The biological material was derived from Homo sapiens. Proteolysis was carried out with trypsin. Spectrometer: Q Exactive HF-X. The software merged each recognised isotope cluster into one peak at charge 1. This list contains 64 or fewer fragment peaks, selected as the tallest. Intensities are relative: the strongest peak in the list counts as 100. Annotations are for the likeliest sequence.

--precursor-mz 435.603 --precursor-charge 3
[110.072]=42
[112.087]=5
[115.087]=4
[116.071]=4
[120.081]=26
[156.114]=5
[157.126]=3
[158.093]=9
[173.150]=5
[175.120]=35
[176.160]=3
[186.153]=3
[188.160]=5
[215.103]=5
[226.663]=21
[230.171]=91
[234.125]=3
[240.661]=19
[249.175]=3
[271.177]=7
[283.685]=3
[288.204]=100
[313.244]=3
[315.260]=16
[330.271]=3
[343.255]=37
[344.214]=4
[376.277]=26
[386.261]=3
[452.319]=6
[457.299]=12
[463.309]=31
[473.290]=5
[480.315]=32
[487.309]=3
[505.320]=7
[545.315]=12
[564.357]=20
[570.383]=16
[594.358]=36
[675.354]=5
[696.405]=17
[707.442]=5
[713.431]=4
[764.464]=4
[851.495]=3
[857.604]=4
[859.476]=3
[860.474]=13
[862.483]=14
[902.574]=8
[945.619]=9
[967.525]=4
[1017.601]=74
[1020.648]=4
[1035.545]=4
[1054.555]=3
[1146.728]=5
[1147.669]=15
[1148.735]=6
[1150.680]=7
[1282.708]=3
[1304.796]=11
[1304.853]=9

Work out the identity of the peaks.
- 175.120: y1
- 288.204: y2
- 343.255: b1
- 545.315: b3
- 902.574: b4
- 1017.601: b5
- 158.093: y1-17
- 271.177: y2-17
- 315.260: a1
- 1304.796: precursor
- 675.354: internal-SDK[+229.1629]D
- 112.087: R-17 immonium
- 230.171: intact tag

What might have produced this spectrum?
- [+229.1629]-LSDK[+229.1629]DLR	95%

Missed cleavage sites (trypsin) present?
1, C-terminal to K4.

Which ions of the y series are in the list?
y1 and y2.